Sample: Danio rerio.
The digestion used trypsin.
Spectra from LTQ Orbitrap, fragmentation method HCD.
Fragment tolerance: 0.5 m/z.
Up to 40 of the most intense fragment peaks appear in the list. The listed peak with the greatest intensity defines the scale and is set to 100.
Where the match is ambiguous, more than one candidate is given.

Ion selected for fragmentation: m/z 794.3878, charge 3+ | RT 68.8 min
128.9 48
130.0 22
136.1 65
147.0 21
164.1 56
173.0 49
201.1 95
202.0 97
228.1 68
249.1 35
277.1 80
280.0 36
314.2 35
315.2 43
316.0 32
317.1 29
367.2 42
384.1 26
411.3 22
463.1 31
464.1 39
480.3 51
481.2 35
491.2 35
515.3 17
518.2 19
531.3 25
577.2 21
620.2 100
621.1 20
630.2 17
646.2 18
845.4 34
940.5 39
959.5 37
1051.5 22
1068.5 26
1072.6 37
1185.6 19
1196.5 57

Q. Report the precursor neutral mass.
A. The neutral mass is 2380.142 Da, from (m/z − 1.00728) × 3.

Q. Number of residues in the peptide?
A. 19 amino acid residues.

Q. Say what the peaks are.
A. [(147.0, "y1+"), (940.5, "y7+"), (1068.5, "y8+"), (1196.5, "y9+"), (164.1, "b1+"), (277.1, "b2+"), (491.2, "b4+"), (620.2, "b5+"), (845.4, "b7+"), (959.5, "b8+"), (480.3, "b8++"), (1072.6, "b9+"), (1185.6, "b10+"), (1051.5, "y8-NH3+"), (136.1, "a1+"), (249.1, "a2+"), (621.1, "b5+ M+1")]

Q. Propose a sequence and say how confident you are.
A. [Delta:H(2)C(2)]-HLVDEPQNLIKQNC[Carbamidomethyl]DQFEK (85%); or none of these (15%)

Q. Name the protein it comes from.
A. Albumin (ALB, P02769, Bos taurus), residues 402 to 420.

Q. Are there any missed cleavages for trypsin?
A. 1 left uncut: after K11.